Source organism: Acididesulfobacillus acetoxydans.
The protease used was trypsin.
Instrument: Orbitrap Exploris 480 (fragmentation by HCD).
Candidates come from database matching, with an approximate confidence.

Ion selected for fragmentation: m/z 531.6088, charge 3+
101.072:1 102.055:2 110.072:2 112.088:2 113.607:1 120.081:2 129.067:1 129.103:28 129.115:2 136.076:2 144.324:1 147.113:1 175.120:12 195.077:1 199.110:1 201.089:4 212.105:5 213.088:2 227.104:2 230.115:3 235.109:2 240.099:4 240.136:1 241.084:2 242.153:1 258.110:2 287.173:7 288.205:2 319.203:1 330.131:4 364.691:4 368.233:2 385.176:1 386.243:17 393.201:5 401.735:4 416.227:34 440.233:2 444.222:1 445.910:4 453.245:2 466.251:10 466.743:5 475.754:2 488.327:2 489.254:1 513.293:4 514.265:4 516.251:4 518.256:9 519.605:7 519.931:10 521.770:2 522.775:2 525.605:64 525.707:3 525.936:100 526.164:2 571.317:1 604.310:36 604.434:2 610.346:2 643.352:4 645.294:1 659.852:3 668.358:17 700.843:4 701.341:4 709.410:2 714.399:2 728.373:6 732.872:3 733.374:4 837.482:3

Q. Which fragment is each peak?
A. [(175.120, "y1 +R"), (401.735, "y7 2+"), (466.251, "y8 2+ +E"), (604.310, "y10 2+ +FE"), (668.358, "y11 2+ +K"), (445.910, "y11 3+"), (732.872, "y12 2+ +E"), (258.110, "b2 +QE"), (643.352, "y5-NH3"), (714.399, "y6-NH3"), (521.770, "y9-H2O 2+"), (659.852, "y11-NH3 2+"), (240.099, "b2-H2O"), (241.084, "b2-NH3"), (516.251, "b4-NH3"), (645.294, "b5-NH3"), (700.843, "b12-H2O 2+"), (701.341, "b12-NH3 2+"), (101.072, "a1"), (230.115, "a2"), (525.605, "p-H2O 3+"), (525.936, "p-NH3 3+"), (201.089, "int(EA)"), (330.131, "int(EEA)"), (102.055, "imm. E"), (112.088, "imm. R-NH3"), (120.081, "imm. F"), (129.115, "imm. R"), (733.374, "y12 2+ iso1")]

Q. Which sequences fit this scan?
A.
#1 QEKFEEAAITRDR	99%